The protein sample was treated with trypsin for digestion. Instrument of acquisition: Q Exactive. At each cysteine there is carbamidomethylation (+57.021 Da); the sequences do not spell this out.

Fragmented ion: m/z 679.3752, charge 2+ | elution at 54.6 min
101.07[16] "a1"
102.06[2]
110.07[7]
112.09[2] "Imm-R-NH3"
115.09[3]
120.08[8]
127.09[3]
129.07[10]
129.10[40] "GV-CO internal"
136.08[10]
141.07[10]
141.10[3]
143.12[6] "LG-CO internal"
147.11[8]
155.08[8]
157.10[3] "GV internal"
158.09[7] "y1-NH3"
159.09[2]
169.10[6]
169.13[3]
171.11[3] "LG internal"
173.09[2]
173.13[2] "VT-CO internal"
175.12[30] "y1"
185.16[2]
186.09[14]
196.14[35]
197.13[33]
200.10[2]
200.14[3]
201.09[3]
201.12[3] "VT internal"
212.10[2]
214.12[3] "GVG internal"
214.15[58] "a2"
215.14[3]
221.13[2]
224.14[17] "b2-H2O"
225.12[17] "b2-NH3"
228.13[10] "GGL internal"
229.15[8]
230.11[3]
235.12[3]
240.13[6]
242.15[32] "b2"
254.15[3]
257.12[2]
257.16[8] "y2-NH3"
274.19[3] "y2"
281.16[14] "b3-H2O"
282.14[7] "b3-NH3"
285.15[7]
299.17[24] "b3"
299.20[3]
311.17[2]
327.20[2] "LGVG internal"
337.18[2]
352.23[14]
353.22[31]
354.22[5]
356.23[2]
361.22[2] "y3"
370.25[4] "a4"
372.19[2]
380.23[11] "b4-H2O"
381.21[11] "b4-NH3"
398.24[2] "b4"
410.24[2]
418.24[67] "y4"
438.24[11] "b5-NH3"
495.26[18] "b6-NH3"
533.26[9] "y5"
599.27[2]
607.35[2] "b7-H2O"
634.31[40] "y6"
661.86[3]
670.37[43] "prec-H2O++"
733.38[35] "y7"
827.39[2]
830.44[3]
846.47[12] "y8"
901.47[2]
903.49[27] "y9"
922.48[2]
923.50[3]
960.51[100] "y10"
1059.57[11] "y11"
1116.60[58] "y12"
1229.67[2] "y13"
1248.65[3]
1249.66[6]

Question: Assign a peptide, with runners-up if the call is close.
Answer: QLGVGGLVTDGSVR
Probability correct: 0.99

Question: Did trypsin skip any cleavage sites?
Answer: Zero.

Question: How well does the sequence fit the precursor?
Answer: The calculated m/z equals 679.3753; accordingly, the error equals -0.2 ppm.

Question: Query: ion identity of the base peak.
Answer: m/z 960.51: y10, the last 10 residues (GGLVTDGSVR), charge 1+.

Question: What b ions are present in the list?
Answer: b2, b3 and b4.